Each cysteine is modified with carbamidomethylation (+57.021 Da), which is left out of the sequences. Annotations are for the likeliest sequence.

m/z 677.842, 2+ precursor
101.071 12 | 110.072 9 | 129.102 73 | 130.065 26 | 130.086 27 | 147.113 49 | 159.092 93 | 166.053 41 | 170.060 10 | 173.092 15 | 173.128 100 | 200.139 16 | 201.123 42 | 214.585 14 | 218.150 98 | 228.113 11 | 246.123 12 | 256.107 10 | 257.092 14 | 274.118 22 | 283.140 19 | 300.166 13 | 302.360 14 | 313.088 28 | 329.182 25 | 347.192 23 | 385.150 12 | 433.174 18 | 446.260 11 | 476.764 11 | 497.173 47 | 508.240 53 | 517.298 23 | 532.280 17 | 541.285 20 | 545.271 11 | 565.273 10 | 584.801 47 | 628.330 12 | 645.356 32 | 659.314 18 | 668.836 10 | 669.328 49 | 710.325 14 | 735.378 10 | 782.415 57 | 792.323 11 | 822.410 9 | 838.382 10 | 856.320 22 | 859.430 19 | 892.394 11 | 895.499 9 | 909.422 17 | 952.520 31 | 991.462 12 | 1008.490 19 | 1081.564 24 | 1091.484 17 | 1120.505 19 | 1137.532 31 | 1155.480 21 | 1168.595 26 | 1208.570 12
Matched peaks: {"101.07": "Q immonium", "110.07": "H immonium", "129.10": "y1-H2O", "130.09": "y1-NH3", "147.11": "y1", "159.09": "W immonium", "200.14": "y2-H2O", "201.12": "y2-NH3", "218.15": "y2", "246.12": "a2", "256.11": "b2-H2O", "274.12": "b2", "329.18": "y3-H2O", "347.19": "y3", "385.15": "b3-H2O", "446.26": "y4", "476.76": "y9++", "517.30": "y5", "532.28": "y10-H2O++", "541.29": "y10++", "584.80": "y11++", "628.33": "y6-NH3", "645.36": "y6", "668.84": "parent-H2O++", "669.33": "parent-NH3++", "710.33": "b6", "782.42": "y7", "838.38": "b7", "892.39": "b8-NH3", "895.50": "y8", "909.42": "b8", "952.52": "y9", "991.46": "b9-NH3", "1008.49": "b9", "1081.56": "y10", "1120.51": "b10-NH3", "1137.53": "b10", "1168.60": "y11", "1208.57": "b11"}
Top candidate: WSEGLHQAVEAK
Assignment confidence: 0.99
Molecular formula: C60H91N17O19 | Calculated mass: 1353.6677 Da | Share of listed intensity explained: 65% | Bonds covered: 11 of 11 | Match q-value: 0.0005 | Taxon: Legionella pneumophila | Observed mass: 1353.669 Da

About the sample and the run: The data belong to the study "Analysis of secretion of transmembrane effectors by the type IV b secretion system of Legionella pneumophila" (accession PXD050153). Organism of origin: Legionella pneumophila. Proteins were subjected to digestion with trypsin. Instrument = Q Exactive; fragmentation = HCD.